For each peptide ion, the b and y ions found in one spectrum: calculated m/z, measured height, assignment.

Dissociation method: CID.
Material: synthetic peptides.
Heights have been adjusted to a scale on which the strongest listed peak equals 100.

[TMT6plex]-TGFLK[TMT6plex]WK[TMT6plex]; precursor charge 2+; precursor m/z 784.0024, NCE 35
331.218 ... 21 b1, 376.276 ... 43 y1, 388.239 ... 15 b2, 503.328 ... 24 b5^2, 516.852 ... 16 y4^2,
535.308 ... 47 b3, 562.355 ... 100 y2, 590.386 ... 15 y5^2, 596.368 ... 41 b6^2, 618.897 ... 44 y6^2,
648.392 ... 44 b4, 919.613 ... 61 y3, 1005.650 ... 90 b5, 1032.697 ... 43 y4, 1179.765 ... 15 y5,
1191.729 ... 41 b6, 1236.787 ... 53 y6

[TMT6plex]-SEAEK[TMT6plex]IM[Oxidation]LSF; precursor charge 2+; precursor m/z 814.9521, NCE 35
253.118 ... 1 y2, 317.202 ... 7 b1, 446.245 ... 21 b2, 502.295 ... 33 b5^2, 513.238 ... 2 y4,
517.282 ... 9 b3, 558.837 ... 79 b6^2, 626.322 ... 1 y5, 632.355 ... 88 b7^2, 646.325 ... 28 b4,
656.855 ... 100 y9^2, 688.897 ... 82 b8^2, 732.413 ... 75 b9^2, 983.580 ... 17 y6, 1003.582 ... 13 b5,
1112.622 ... 5 y7, 1116.667 ... 16 b6, 1183.659 ... 15 y8, 1263.702 ... 2 b7, 1312.702 ... 6 y9

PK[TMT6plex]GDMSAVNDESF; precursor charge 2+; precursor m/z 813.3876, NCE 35
253.118 ... 3 y2, 382.161 ... 3 y3, 423.223 ... 1 b6^2, 455.318 ... 10 b2, 458.742 ... 10 b7^2,
497.188 ... 2 y4, 508.276 ... 8 b8^2, 512.339 ... 2 b3, 565.297 ... 14 b9^2, 611.231 ... 11 y5,
622.811 ... 55 b10^2, 627.366 ... 26 b4, 687.332 ... 41 b11^2, 710.299 ... 14 y6, 730.848 ... 33 b12^2,
758.407 ... 20 b5, 764.861 ... 23 y12^2, 781.336 ... 100 y7, 845.439 ... 15 b6, 868.368 ... 3 y8,
916.476 ... 20 b7, 999.409 ... 6 y9, 1015.544 ... 59 b8, 1129.587 ... 8 b9, 1171.457 ... 4 y11,
1244.614 ... 6 b10, 1373.657 ... 3 b11

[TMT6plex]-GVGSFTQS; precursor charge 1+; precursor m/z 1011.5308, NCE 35
287.192 ... 2 b1, 386.260 ... 18 b2, 443.282 ... 10 b3, 530.314 ... 25 b4, 677.382 ... 44 b5,
725.346 ... 4 y7, 778.430 ... 48 b6, 906.488 ... 100 b7

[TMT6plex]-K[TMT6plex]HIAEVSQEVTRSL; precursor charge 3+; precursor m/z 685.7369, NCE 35
294.218 ... 13 b1^2, 362.747 ... 81 b2^2, 375.235 ... 4 y3, 416.730 ... 2 y7^2, 419.289 ... 61 b3^2,
454.808 ... 56 b4^2, 460.246 ... 3 y8^2, 476.283 ... 16 y4, 519.329 ... 100 b5^2, 568.863 ... 75 b6^2,
574.301 ... 3 y10^2, 575.351 ... 33 y5, 587.428 ... 44 b1, 609.820 ... 5 y11^2, 612.379 ... 22 b7^2,
666.362 ... 9 y12^2, 704.394 ... 22 y6, 724.487 ... 10 b2, 734.891 ... 6 y13^2, 740.930 ... 87 b9^2,
790.464 ... 31 b10^2, 832.452 ... 24 y7, 837.571 ... 4 b3, 840.988 ... 15 b11^2, 908.608 ... 3 b4,
919.484 ... 62 y8, 962.554 ... 5 b13^2, 1018.553 ... 29 y9, 1037.651 ... 4 b5, 1136.719 ... 2 b6,
1147.595 ... 24 y10, 1218.632 ... 52 y11, 1331.717 ... 9 y12, 1468.775 ... 6 y13

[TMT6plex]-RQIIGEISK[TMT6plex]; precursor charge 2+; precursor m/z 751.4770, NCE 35
376.276 ... 59 y1, 386.271 ... 44 b1, 463.308 ... 59 y2, 463.785 ... 13 b6^2, 514.330 ... 14 b2,
520.327 ... 5 b7^2, 558.845 ... 5 y8^2, 563.843 ... 5 b8^2, 576.392 ... 100 y3, 627.414 ... 17 b3,
705.434 ... 15 y4, 740.498 ... 22 b4, 762.456 ... 65 y5, 797.519 ... 16 b5, 875.540 ... 39 y6,
926.562 ... 92 b6, 988.624 ... 28 y7, 1039.646 ... 25 b7, 1116.683 ... 65 y8, 1126.678 ... 24 b8

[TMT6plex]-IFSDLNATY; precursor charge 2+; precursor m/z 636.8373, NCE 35
283.129 ... 47 y2, 343.254 ... 11 b1, 354.166 ... 5 y3, 468.209 ... 5 y4, 490.323 ... 11 b2,
692.382 ... 5 b4, 805.466 ... 16 b5, 919.509 ... 21 b6, 990.546 ... 100 b7, 1091.593 ... 16 b8

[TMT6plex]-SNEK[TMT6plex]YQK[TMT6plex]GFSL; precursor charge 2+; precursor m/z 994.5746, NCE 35
317.202 ... 2 b1, 431.245 ... 7 b2, 560.288 ... 17 b3, 604.837 ... 4 b6^2, 714.934 ... 43 y8^2,
779.456 ... 12 y9^2, 780.482 ... 41 y5, 783.466 ... 97 b7^2, 811.977 ... 85 b8^2, 836.477 ... 25 y10^2,
885.511 ... 92 b9^2, 908.540 ... 46 y6, 917.546 ... 87 b4, 929.027 ... 100 b10^2, 1071.604 ... 27 y7,
1080.609 ... 25 b5, 1208.668 ... 32 b6, 1428.861 ... 20 y8, 1557.904 ... 6 y9, 1671.947 ... 6 y10

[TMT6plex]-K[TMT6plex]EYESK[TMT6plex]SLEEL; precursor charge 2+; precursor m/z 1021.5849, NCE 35
587.428 ... 10 b1, 716.471 ... 10 b2, 726.937 ... 22 b6^2, 770.453 ... 21 b7^2, 826.995 ... 21 b8^2,
879.534 ... 6 b3, 891.516 ... 88 b9^2, 947.561 ... 8 y6, 956.038 ... 100 b10^2, 1008.577 ... 15 b4,
1034.593 ... 14 y7, 1095.609 ... 2 b5, 1163.636 ... 3 y8, 1326.699 ... 12 y9, 1452.867 ... 2 b6,
1455.742 ... 10 y10

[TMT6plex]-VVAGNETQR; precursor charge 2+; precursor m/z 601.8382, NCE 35
175.119 ... 9 y1, 267.138 ... 1 y4^2, 303.178 ... 5 y2, 329.239 ... 48 b1, 388.188 ... 1 y7^2,
404.225 ... 47 y3, 428.307 ... 40 b2, 437.723 ... 5 y8^2, 499.344 ... 33 b3, 533.268 ... 3 y4,
556.366 ... 17 b4, 647.311 ... 4 y5, 670.409 ... 25 b5, 704.332 ... 34 y6, 775.369 ... 52 y7,
799.451 ... 62 b6, 874.438 ... 100 y8, 900.499 ... 19 b7, 1028.557 ... 22 b8

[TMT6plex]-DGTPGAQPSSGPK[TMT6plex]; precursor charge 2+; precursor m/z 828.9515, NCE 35
345.197 ... 28 b1, 376.276 ... 7 y1, 401.237 ... 3 y6^2, 402.219 ... 11 b2, 473.328 ... 13 y2,
503.266 ... 44 b3, 529.296 ... 2 y9^2, 530.350 ... 14 y3, 577.822 ... 14 y10^2, 617.382 ... 13 y4,
628.346 ... 3 y11^2, 656.857 ... 5 y12^2, 657.341 ... 9 b5, 704.414 ... 7 y5, 728.378 ... 21 b6,
801.467 ... 100 y6, 856.436 ... 61 b7, 929.525 ... 8 y7, 1000.562 ... 6 y8, 1040.521 ... 4 b9,
1057.584 ... 7 y9, 1127.553 ... 10 b10, 1154.637 ... 78 y10, 1184.574 ... 9 b11, 1255.684 ... 5 y11,
1281.627 ... 1 b12, 1312.706 ... 37 y12

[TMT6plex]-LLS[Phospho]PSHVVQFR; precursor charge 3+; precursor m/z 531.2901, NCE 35
175.119 ... 7 y1, 322.187 ... 7 y2, 324.695 ... 2 y5^2, 343.254 ... 34 b1, 393.224 ... 54 y6^2,
436.741 ... 11 y7^2, 450.246 ... 23 y3, 456.338 ... 10 b2, 472.744 ... 27 b6^2, 485.267 ... 97 y8^2,
522.278 ... 26 b7^2, 549.314 ... 100 y4, 568.766 ... 2 y9^2, 571.812 ... 7 b8^2, 623.337 ... 6 b3,
625.308 ... 3 y10^2, 635.842 ... 8 b9^2, 648.383 ... 86 y5, 709.376 ... 24 b10^2, 720.389 ... 3 b4,
785.442 ... 13 y6, 807.422 ... 2 b5, 872.474 ... 2 y7

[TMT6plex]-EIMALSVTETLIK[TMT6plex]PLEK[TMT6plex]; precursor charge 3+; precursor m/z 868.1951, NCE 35
358.231 ... 2 y4^2, 359.213 ... 11 b1, 376.276 ... 31 y1, 472.297 ... 10 b2, 505.318 ... 16 y2,
536.860 ... 18 y5^2, 593.402 ... 11 y6^2, 603.337 ... 15 b3, 618.402 ... 6 y3, 649.944 ... 11 y7^2,
674.374 ... 23 b4, 700.468 ... 22 y8^2, 715.455 ... 100 y4, 764.989 ... 10 y9^2, 787.459 ... 25 b5,
815.513 ... 17 y10^2, 874.491 ... 7 b6, 908.563 ... 19 y12^2, 944.565 ... 68 b13^2, 965.105 ... 14 y13^2,
973.559 ... 9 b7, 993.091 ... 7 b14^2, 1000.624 ... 14 y14^2, 1049.634 ... 11 b15^2, 1066.144 ... 16 y15^2,
1072.713 ... 31 y5, 1074.607 ... 8 b8, 1114.155 ... 12 b16^2, 1122.686 ... 16 y16^2, 1185.797 ... 19 y6,
1203.649 ... 5 b9, 1298.881 ... 4 y7, 1304.697 ... 6 b10, 1399.929 ... 9 y8, 1417.781 ... 5 b11,
1528.971 ... 2 y9, 1530.865 ... 9 b12, 1630.019 ... 1 y10, 1888.123 ... 2 b13

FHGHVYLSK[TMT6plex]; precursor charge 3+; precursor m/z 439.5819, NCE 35
232.158 ... 4 y2^2, 285.135 ... 6 b2, 288.700 ... 7 y3^2, 289.645 ... 5 b5^2, 342.156 ... 2 b3,
370.231 ... 5 y4^2, 371.177 ... 36 b6^2, 376.276 ... 21 y1, 419.765 ... 14 y5^2, 427.719 ... 100 b7^2,
463.308 ... 73 y2, 471.235 ... 13 b8^2, 479.215 ... 22 b4, 488.295 ... 6 y6^2, 516.806 ... 18 y7^2,
576.392 ... 36 y3, 578.283 ... 18 b5, 585.335 ... 4 y8^2, 739.455 ... 4 y4, 741.347 ... 9 b6,
854.431 ... 1 b7